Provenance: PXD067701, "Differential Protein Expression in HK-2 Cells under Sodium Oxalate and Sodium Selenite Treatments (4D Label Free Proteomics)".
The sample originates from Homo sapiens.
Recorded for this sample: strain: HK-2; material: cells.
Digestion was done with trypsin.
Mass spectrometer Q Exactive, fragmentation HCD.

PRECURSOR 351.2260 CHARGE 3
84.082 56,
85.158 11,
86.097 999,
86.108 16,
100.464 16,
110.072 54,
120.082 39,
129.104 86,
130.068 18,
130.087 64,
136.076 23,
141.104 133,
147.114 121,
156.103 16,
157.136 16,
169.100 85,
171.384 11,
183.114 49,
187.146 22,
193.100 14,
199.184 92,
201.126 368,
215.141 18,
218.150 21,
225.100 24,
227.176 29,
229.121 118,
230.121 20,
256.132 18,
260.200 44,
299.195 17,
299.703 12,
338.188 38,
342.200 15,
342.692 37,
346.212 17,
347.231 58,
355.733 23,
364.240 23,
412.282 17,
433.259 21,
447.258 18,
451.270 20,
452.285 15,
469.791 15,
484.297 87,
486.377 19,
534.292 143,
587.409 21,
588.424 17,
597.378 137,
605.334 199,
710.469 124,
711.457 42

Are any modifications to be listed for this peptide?
Nope.

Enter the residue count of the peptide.
9 residues in total.

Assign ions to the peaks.
147.114 (y1 +K), 260.200 (y2 +L), 347.231 (y3 +S), 484.297 (y4 +H), 597.378 (y5 +I), 299.195 (y5^2+), 710.469 (y6 +I), 355.733 (y6^2+), 412.282 (y7^2+ +I), 469.791 (y8^2+ +D), 229.121 (b2 +LD), 342.200 (b3 +I), 129.104 (y1-H2O), 130.087 (y1-NH3), 201.126 (a2), 199.184 (int. II-CO), 225.100 (int. HS), 227.176 (int. II), 338.188 (int. IHS), 364.240 (int. IIH), 451.270 (int. IIHS), 84.082 (Imm-K-NH3), 86.097 (Imm-L/I), 110.072 (Imm-H)

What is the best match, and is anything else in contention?
LDIIIHSLK (confidence 0.99)

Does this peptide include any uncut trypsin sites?
No site was missed.

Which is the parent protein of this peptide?
X-ray repair cross-complementing protein 5 (XRCC5, P13010), residues 147 to 155.

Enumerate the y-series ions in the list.
y1, y2, y3, y4, y5, y6, y7 and y8.

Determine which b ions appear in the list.
b2 and b3.